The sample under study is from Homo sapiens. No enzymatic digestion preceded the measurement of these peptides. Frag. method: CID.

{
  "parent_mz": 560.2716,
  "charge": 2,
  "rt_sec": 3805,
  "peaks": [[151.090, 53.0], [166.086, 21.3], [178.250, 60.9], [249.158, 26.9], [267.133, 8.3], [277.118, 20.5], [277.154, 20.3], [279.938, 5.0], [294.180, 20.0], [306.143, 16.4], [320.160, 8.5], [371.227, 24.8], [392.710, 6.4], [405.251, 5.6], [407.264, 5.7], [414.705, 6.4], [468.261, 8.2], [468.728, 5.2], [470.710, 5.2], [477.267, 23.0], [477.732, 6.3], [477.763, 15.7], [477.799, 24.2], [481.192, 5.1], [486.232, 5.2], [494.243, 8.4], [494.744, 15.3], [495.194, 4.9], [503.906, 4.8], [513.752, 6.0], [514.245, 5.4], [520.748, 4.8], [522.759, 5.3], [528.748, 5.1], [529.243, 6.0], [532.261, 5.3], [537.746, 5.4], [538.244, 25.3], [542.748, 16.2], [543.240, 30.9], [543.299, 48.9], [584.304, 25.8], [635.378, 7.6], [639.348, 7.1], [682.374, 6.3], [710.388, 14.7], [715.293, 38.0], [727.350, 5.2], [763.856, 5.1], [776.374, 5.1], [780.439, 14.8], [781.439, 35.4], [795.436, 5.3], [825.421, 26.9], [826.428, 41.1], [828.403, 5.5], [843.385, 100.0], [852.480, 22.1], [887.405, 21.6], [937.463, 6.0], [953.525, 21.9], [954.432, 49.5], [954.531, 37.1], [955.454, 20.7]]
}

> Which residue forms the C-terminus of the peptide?
Phenylalanine (F).

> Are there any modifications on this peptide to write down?
Nope.

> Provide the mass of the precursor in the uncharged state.
Mass (neutral) 1118.529 Da, computed as (m/z − 1.00728) × 2.

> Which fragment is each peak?
166.086 [y1 +F], 481.192 [y4 +ADE], 715.293 [y6 +FS], 843.385 [y7 +K], 277.154 [b2 +LY], 405.251 [b3 +K], 639.348 [b5 +FS], 710.388 [b6 +A], 825.421 [b7 +D], 477.732 [b8^2+ +E], 277.118 [y2-18], 468.728 [b8-18^2+], 249.158 [a2], 306.143 [FSA internal]

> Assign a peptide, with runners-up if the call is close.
{"LYKFSADEF": "high, 99%"}

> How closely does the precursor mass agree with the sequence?
The error is +0.2 ppm relative to the theoretical m/z of 560.2715.